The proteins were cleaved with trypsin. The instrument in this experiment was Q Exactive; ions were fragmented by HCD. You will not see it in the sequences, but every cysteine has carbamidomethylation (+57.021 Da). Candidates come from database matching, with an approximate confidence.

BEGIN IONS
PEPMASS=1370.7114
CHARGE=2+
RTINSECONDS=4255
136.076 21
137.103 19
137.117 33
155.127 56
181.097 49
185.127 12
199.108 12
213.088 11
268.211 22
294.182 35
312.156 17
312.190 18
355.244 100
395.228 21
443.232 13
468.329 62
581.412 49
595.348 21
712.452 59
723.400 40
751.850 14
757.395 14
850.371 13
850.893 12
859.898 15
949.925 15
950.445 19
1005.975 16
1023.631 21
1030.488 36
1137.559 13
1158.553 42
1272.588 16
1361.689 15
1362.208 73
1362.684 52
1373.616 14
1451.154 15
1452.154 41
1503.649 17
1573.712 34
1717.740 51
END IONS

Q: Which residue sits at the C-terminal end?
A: Lysine (K).

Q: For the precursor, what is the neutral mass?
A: M = (m/z − 1.00728) × 2 = 2739.408 Da.

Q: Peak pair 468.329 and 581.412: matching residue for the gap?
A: A residue mass of 113.084, that of leucine or isoleucine (L/I), matches the observed gap of 113.083.

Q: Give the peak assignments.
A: 155.127 [y1 +K[+8.0142]] | 268.211 [y2 +L] | 355.244 [y3 +S] | 468.329 [y4 +L] | 581.412 [y5 +L] | 712.452 [y6 +M] | 1023.631 [y9 +PTI] | 395.228 [b3 +R[+10.0083]VE] | 595.348 [b5 +SI] | 723.400 [b6 +Q] | 1030.488 [b8 +CF] | 1158.553 [b9 +Q] | 1272.588 [b10 +N] | 751.850 [b12++ +TE] | 1573.712 [b13 +A] | 137.117 [y1-H2O] | 850.893 [b15-NH3++] | 949.925 [b17-NH3++] | 1005.975 [b18-H2O++] | 1361.689 [precursor-H2O++] | 1362.208 [precursor-NH3++] | 181.097 [internal PT-H2O] | 199.108 [internal PT] | 294.182 [internal PTI-H2O] | 312.190 [internal PTI] | 443.232 [internal PTIM]

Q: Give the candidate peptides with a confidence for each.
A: R[+10.0083]VESIQCFQNTEAGSPTIMLLSLK[+8.0142]
Assignment confidence: 99%

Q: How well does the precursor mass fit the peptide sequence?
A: Error in ppm: +1.0 (calculated m/z 1370.7100).

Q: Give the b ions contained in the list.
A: b3, b5, b6, b8, b9, b10, b12 and b13.